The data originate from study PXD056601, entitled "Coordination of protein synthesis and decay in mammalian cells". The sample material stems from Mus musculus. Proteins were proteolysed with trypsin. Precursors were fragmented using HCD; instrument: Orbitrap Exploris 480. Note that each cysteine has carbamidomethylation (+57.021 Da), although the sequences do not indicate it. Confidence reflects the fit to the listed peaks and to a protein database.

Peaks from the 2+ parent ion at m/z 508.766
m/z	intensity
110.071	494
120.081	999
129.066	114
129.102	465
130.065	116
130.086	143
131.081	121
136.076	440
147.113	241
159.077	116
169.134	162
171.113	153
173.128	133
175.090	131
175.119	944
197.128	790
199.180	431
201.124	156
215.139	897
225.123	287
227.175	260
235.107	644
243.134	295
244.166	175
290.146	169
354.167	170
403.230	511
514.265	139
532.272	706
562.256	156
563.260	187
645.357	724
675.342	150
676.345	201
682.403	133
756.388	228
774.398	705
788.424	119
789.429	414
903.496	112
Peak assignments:
175.119,y1 +R
290.146,y2 +D
403.230,y3 +L
532.272,y4 +E
645.357,y5 +L
774.398,y6 +E
243.134,b2 +EL
514.265,y4-H2O
756.388,y6-H2O
225.123,b2-H2O
354.167,b3-H2O
215.139,a2
Sequence: ELELELDR, probability 0.99
Mods: none
Monoisotopic mass: 1015.5186 Da
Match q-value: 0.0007
Species: Mus musculus
Measured neutral mass: 1015.517 Da